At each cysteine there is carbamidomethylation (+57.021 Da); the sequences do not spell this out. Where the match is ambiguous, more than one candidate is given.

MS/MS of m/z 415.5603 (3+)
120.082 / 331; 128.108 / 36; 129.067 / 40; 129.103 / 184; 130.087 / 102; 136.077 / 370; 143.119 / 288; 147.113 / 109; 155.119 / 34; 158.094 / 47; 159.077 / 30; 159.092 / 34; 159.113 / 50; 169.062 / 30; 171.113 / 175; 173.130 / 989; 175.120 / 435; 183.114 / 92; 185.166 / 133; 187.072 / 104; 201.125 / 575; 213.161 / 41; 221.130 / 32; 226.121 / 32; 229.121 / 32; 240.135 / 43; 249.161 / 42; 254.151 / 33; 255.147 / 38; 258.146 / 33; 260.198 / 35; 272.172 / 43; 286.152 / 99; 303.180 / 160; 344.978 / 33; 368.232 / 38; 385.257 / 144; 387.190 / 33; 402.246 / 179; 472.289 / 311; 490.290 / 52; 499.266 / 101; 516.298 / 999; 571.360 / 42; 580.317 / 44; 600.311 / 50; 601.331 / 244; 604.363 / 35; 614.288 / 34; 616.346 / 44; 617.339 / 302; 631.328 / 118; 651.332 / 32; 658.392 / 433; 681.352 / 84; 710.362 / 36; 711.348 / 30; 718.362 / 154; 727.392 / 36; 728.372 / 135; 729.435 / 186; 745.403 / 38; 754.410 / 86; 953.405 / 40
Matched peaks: 175.120 -> y(1) | 303.180 -> y(2) | 402.246 -> y(3) | 516.298 -> y(4) | 617.339 -> y(5) | 745.403 -> y(6) | 201.125 -> b(2) | 387.190 -> b(4) | 158.094 -> y(1)-NH3 | 286.152 -> y(2)-NH3 | 499.266 -> y(4)-NH3 | 600.311 -> y(5)-NH3 | 727.392 -> y(6)-H2O | 728.372 -> y(6)-NH3 | 183.114 -> b(2)-H2O | 173.130 -> a(2) | 143.119 -> GL-CO internal | 159.077 -> EG-CO internal | 169.062 -> EG-H2O internal | 171.113 -> GL internal | 187.072 -> EG internal
Sequences that fit:
1. SLEGLQTNVQR	99%
Formula: C51H89N17O19 | Mass error: +5.6 ppm | Intensity explained: 55% | Backbone bonds with an ion: 8 of 10 | Observed mass: 1243.659 Da

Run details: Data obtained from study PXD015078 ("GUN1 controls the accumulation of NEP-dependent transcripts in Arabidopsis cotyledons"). The sample derives from Arabidopsis thaliana. Sample conditions: strain: Col-0; genotype: wild type; material: seedlings (cotyledons); treatment: lincomycin; time: 6 days after sowing; extract: soluble protein fraction. Protein cleavage by trypsin. Instrument | Q Exactive.